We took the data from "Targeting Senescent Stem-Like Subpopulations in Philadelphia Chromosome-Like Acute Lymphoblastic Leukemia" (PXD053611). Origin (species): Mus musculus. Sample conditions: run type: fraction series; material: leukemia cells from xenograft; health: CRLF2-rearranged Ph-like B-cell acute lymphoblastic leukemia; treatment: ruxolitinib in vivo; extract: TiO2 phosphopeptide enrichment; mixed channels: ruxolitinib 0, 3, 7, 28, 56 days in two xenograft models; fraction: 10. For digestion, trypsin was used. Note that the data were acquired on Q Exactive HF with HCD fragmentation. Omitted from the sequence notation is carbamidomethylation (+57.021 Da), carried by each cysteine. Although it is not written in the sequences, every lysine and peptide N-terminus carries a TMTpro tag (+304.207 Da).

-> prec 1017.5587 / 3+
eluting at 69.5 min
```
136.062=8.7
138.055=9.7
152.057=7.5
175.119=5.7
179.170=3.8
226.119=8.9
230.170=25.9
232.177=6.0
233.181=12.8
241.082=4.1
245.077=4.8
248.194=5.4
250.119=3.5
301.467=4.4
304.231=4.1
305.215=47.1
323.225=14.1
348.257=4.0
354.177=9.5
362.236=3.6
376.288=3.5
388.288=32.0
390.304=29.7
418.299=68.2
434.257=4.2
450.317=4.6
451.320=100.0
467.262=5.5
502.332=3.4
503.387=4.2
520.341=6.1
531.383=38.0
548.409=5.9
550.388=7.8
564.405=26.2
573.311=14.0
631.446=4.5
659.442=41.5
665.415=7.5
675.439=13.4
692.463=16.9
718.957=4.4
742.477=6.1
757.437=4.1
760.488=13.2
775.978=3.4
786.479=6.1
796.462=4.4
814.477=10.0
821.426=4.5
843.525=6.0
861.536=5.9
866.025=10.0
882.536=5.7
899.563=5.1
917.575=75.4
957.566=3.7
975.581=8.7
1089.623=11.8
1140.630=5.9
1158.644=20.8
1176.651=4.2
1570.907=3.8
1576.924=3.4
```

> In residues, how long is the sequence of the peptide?
18 residues.

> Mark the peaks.
226.119 is int PQ; 305.215 is cleaved tag; 354.177 is int PQQ; 390.304 is a1; 418.299 is b1; 451.320 is y1; 467.262 is int PQQI; 502.332 is int SK-H2O; 503.387 is a2; 520.341 is int SK; 531.383 is b2; 564.405 is y2; 631.446 is a3; 659.442 is b3; 675.439 is y6++; 692.463 is y3; 718.957 is y7++; 742.477 is b4-H2O; 760.488 is b4; 775.978 is y8++; 786.479 is int KPQQ; 843.525 is b5-H2O; 861.536 is b5; 917.575 is y5; 957.566 is b6-H2O; 975.581 is b6; 1089.623 is b7; 1158.644 is b8-H3PO4

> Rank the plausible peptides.
LLQTTNNS[+79.9663]PM[+15.9949]NSKPQQIK (prob. 0.85); else LLQTTNNSPM[+15.9949]NS[+79.9663]KPQQIK (prob. 0.10)
Too few site-determining ions to place the modification firmly.

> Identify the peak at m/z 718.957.
The annotation at m/z 718.957 is y7++, which stands for the last 7 residues (SKPQQIK), charge 2+.

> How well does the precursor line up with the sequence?
m/z (calc) = 1017.5557; error = +2.9 ppm.

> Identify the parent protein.
GTP-binding protein 1 (Gtpbp1, O08582), residues 573 to 590.